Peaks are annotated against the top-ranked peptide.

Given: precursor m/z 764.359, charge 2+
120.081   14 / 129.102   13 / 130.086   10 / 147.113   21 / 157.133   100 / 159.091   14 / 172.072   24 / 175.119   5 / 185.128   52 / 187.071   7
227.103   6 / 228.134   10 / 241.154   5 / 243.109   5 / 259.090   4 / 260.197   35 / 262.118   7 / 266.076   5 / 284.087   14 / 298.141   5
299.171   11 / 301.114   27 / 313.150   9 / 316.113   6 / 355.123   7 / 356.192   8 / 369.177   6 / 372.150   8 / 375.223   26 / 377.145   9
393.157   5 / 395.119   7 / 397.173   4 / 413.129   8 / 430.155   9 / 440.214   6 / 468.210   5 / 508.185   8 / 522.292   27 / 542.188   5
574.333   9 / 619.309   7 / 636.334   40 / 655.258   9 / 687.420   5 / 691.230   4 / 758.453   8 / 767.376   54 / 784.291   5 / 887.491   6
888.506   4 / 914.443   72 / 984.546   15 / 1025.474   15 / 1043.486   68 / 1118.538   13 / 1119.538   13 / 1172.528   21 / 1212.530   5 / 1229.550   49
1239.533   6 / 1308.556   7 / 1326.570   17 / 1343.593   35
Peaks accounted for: 120.081 (imm. F), 129.102 (y1-H2O), 130.086 (y1-NH3), 147.113 (y1), 157.133 (a2), 172.072 (int. NG), 185.128 (b2), 187.071 (int. GE), 228.134 (int. LN), 259.090 (int. EE), 260.197 (y2), 262.118 (int. NF), 299.171 (b3), 301.114 (int. NGE), 316.113 (int. GEE), 356.192 (b4), 375.223 (y3), 377.145 (int. NFD), 393.157 (int. FMN), 430.155 (int. NGEE), 468.210 (b5-NH3), 508.185 (int. MNFD), 522.292 (y4), 619.309 (y5-NH3), 636.334 (y5), 767.376 (y6), 914.443 (y7), 1025.474 (y8-H2O), 1043.486 (y8), 1172.528 (y9), 1212.530 (y10-NH3), 1229.550 (y10), 1326.570 (y11-NH3), 1343.593 (y11)
Candidate peptides:
- ALNGEEFMNFDLK	99%
Mods: none; Formula: C68H102N16O22S; Explained intensity: 79%; Protein's organism: Homo sapiens; Precursor neutral mass: 1526.703 Da

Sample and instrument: The sample was taken from Homo sapiens. Peptides were fragmented with HCD.